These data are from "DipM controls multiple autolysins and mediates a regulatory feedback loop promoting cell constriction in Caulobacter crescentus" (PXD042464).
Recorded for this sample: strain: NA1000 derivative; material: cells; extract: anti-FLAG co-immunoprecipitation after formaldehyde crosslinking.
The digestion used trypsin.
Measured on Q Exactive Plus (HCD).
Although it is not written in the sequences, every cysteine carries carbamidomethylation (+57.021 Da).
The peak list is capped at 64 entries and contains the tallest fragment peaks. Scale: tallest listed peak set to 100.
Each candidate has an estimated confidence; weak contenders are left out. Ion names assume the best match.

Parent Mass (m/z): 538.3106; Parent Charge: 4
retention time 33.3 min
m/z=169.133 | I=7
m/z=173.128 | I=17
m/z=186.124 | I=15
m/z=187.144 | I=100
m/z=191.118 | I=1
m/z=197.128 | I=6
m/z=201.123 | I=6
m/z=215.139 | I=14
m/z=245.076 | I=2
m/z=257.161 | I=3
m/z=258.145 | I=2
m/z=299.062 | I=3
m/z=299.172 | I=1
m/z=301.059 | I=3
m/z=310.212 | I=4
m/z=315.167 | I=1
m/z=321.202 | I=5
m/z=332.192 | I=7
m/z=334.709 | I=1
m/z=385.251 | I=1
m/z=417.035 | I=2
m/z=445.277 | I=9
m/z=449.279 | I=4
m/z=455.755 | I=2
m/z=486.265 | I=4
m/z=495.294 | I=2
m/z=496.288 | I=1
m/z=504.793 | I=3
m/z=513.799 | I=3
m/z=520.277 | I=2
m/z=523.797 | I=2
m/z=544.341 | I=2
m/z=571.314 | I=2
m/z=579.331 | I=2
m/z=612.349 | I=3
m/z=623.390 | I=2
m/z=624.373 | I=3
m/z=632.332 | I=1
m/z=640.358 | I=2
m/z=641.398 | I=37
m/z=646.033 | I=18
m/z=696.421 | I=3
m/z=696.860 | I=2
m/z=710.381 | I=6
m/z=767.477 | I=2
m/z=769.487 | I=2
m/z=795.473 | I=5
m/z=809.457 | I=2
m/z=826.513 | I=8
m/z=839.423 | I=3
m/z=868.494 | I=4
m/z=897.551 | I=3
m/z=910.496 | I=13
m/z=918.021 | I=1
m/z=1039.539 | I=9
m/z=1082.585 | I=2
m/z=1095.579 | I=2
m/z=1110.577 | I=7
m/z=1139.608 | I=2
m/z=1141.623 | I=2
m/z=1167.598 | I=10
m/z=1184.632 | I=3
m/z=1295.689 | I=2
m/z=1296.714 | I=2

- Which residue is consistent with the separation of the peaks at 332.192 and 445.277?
  Subtraction gives 113.085, which matches the residue mass of leucine or isoleucine (L/I) (113.084).

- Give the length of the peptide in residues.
  Its length is 20 residues.

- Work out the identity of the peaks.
  y3 +GQK 332.192, y4 +L 445.277, y5 +V 544.341, y6 +P 641.398, y6(2+) 321.202, y7 +K 769.487, y7(2+) 385.251, y8 +G 826.513, y9 +A 897.551, y9(2+) 449.279, y10(2+) +E 513.799, y11 +D 1141.623, y11(2+) 571.314, y16(2+) 868.494, y16(3+) 579.331, y17(2+) +V 918.021, y17(3+) 612.349, y18(3+) +T 646.033, b2 +TI 215.139, y2-H2O 257.161, y2-NH3 258.145, y3-NH3 315.167, y6-NH3 624.373, y10-H2O(2+) 504.793, b2-H2O 197.128, a2 187.144, int TV-CO 173.128, int GK 186.124, int TV 201.123, int DE 245.076, int LGQ 299.172, int PLV 310.212, int TVER 486.265, int PVLGQ 495.294, int ERPL 496.288

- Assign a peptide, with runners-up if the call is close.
  TITVERPLVDEAGKPVLGQK
Probability correct: 0.99
Other contenders: none